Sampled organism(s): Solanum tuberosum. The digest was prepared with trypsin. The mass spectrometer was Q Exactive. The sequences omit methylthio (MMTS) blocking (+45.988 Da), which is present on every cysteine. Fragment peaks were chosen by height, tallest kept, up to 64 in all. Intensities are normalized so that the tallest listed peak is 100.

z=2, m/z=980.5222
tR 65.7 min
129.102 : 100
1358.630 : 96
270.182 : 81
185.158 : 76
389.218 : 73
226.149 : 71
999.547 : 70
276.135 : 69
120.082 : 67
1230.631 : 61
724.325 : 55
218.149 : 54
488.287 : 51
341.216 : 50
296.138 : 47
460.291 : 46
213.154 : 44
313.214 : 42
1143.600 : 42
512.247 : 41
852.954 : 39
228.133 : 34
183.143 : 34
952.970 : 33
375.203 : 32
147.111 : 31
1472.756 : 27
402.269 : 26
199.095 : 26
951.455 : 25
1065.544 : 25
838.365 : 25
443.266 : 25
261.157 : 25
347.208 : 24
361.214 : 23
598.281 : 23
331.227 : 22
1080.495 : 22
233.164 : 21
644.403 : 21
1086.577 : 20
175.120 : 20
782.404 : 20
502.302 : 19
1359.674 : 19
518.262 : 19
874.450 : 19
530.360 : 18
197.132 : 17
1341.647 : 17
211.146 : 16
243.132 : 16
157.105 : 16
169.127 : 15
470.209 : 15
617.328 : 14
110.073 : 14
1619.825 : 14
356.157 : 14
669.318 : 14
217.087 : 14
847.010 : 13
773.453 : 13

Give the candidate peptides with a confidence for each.
IVGAFLESGSPEENKAIAK (prob. 0.99)

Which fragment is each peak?
147.11 is y1, 218.15 is y2, 402.27 is y4, 530.36 is y5, 644.40 is y6, 773.45 is y7, 999.55 is y9, 1086.58 is y10, 1143.60 is y11, 1230.63 is y12, 1359.67 is y13, 1472.76 is y14, 1619.83 is y15, 270.18 is b3, 341.22 is b4, 488.29 is b5, 129.10 is y1-H2O, 1341.65 is y13-H2O, 460.29 is a5, 228.13 is VGA internal, 276.14 is GAF internal, 375.20 is VGAF internal, 389.22 is GAFL internal, 598.28 is PEENK internal, 669.32 is PEENKA internal, 120.08 is imm F

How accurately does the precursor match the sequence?
The error is -0.7 ppm relative to the theoretical m/z of 980.5229.

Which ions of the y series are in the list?
y1, y2, y4, y5, y6, y7, y9, y10, y11, y12, y13, y14 and y15.